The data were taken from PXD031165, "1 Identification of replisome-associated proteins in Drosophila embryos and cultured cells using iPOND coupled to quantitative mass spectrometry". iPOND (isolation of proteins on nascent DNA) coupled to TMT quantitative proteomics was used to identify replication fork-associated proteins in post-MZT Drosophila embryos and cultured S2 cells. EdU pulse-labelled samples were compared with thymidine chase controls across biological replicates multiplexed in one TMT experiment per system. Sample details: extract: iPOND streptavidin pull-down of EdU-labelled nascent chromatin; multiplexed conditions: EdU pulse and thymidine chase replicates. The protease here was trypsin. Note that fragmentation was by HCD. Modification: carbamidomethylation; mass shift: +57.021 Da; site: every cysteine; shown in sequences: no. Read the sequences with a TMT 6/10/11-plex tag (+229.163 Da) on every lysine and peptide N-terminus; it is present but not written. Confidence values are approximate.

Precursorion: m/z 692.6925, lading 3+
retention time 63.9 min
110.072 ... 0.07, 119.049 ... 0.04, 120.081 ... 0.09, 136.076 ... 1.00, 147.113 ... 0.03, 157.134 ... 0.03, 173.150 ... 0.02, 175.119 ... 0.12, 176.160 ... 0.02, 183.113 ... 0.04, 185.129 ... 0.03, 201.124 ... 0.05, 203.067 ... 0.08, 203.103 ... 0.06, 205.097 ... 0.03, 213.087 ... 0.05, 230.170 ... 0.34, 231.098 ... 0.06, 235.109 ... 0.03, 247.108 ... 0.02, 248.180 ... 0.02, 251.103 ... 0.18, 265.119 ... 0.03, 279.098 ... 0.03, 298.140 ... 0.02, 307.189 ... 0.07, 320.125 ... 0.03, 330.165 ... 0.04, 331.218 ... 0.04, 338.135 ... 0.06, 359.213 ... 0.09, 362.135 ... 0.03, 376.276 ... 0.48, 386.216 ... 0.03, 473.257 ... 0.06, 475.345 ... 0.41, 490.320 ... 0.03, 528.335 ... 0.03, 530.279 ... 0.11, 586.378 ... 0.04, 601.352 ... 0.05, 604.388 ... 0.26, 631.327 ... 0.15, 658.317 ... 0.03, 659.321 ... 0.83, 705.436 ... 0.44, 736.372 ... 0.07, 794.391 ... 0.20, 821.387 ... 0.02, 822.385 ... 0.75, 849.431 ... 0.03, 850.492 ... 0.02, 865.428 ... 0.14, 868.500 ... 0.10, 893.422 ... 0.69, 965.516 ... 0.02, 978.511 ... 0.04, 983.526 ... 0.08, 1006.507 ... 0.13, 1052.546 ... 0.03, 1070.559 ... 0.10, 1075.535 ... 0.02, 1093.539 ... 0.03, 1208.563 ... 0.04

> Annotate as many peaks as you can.
136.076: Y immonium, 157.134: internal AL-CO, 183.113: internal LS-H2O, 185.129: internal AL, 201.124: internal LS, 203.067: internal SN[+0.9840], 203.103: internal TE-CO, 213.087: internal TE-H2O, 230.170: tag ion, 231.098: internal TE, 235.109: internal YA, 247.108: internal YT-H2O, 251.103: internal N[+0.9840]Y-CO, 265.119: internal YT, 279.098: internal N[+0.9840]Y, 330.165: internal TEV, 331.218: a1, 359.213: b1, 376.276: y1, 473.257: b2, 475.345: y2, 530.279: b3, 586.378: y3-H2O, 604.388: y3, 631.327: a4, 659.321: b4, 705.436: y4, 794.391: a5, 822.385: b5, 850.492: y5-H2O, 865.428: a6, 868.500: y5, 893.422: b6, 965.516: y6-H2O, 978.511: a7, 983.526: y6, 1006.507: b7, 1052.546: y7-H2O, 1070.559: y7, 1075.535: b8-H2O, 1093.539: b8, 1208.563: b9

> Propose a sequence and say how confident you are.
1. ENGEYALSN[+0.9840]YTEVK (0.99)

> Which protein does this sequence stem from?
aldehyde dehydrogenase (NAD(+)) (Q4QPQ0), residues 539 to 552; it is shared, with other genes numbering 1.

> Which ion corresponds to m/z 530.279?
m/z 530.279 = b3; the first 3 residues (ENG), charge 1+.

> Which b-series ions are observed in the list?
b1, b2, b3, b4, b5, b6, b7, b8 and b9.